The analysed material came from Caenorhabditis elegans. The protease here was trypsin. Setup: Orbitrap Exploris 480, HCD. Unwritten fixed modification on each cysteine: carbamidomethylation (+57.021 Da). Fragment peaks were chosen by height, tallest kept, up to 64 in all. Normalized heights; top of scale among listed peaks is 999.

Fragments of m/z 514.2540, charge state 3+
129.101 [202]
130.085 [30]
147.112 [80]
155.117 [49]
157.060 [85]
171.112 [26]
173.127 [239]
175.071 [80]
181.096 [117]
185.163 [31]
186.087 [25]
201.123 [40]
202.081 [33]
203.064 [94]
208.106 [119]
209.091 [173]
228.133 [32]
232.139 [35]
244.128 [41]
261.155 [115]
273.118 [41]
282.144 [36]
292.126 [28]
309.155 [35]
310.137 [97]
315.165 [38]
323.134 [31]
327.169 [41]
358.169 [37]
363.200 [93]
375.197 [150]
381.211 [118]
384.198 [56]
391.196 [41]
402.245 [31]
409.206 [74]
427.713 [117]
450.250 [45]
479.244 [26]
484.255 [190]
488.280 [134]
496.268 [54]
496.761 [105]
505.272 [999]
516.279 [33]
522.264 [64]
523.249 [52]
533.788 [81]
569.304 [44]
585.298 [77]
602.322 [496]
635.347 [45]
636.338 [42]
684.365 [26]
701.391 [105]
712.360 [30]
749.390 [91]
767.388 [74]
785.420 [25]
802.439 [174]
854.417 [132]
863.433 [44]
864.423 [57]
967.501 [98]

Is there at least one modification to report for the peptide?
No, none.

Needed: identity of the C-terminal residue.
Arginine, symbol R.

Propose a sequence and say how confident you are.
SDSNAVLSGGHNAVGR
Estimated probability: 0.99

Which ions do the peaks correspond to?
a2: 175.071
b2: 203.064
y2: 232.139
y8 2+: 384.198
y4: 402.245
y9 2+: 427.713
y10 2+: 484.255
y5: 516.279
y11 2+: 533.788
y12 2+: 569.304
y8: 767.388
y9: 854.417
y10: 967.501